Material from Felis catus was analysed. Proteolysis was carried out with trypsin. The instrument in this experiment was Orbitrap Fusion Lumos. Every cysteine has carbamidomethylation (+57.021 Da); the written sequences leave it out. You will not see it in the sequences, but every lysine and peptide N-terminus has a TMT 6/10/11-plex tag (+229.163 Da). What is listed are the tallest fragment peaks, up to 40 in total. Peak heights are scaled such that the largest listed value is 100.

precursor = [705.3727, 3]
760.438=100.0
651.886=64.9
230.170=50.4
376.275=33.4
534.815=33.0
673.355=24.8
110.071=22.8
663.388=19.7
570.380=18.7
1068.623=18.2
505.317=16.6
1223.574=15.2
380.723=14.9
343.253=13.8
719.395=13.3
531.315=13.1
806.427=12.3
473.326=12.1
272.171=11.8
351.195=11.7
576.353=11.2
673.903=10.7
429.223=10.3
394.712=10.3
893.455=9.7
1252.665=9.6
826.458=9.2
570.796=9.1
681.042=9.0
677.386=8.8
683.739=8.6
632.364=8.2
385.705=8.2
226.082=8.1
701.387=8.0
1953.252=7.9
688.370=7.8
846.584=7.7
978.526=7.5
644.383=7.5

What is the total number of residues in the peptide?
17 residues.

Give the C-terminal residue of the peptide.
It is lysine (K).

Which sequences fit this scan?
MAVTSSSSSSSIPSAEK, confident, 99%

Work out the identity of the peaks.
{"230.170": "whole tag", "376.275": "y1", "380.723": "y5++", "505.317": "y2", "531.315": "b3", "576.353": "y3", "632.364": "b4", "663.388": "y4", "701.387": "b5-H2O", "719.395": "b5", "760.438": "y5", "806.427": "b6", "893.455": "b7", "1223.574": "b11-H2O"}

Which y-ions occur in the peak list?
y1, y2, y3, y4 and y5.

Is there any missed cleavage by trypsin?
No, none.

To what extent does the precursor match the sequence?
From the calculated m/z, 705.3732, an error of -0.7 ppm follows.

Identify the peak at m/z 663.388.
The m/z 663.388 peak is y4, meaning the last 4 residues (SAEK), charge 1+.